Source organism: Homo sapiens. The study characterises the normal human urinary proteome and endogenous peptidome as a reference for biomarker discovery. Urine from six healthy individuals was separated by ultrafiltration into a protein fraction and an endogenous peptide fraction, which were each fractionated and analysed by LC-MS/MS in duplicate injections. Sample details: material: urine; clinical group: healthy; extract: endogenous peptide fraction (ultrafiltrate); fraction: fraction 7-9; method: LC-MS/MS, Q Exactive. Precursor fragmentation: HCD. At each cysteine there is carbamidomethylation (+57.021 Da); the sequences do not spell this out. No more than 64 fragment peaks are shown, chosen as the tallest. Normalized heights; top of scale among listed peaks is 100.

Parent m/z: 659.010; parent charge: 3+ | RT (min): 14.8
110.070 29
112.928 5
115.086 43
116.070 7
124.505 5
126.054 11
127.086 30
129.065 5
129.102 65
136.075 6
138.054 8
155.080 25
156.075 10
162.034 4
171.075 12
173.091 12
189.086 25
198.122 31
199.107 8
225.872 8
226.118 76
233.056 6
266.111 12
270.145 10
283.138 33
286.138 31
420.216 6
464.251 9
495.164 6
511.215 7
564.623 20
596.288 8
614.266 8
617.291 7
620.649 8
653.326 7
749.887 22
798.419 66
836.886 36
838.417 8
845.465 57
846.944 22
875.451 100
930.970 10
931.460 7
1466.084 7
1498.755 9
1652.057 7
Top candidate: PQGPPPQEGNKPQRPPPPG - probable
Elemental formula: C87H135N27O26 | Monoisotopic mass: 1974.0072 Da | Backbone bonds with an ion: 8 of 18 | Protein match: Basic salivary proline-rich protein 3 (PRB3, Q04118) | Location: 288-306 | Observed mass: 1974.008 Da | Residues the ladder does not order: P1-Q2, P6-K11, P12-R14, P18-G19
Ions assigned:
y2-H2O: 155.080
y2: 173.091
a2: 198.122
b2: 226.118
b3-NH3: 266.111
y3: 270.145
b3: 283.138
y5: 464.251
p-NH3(3+): 653.326
y14(2+): 749.887
y15(2+): 798.419
y16-NH3(2+): 838.417
y8: 845.465
y16(2+): 846.944
y17(2+): 875.451
y18-NH3(2+): 930.970
y14: 1498.755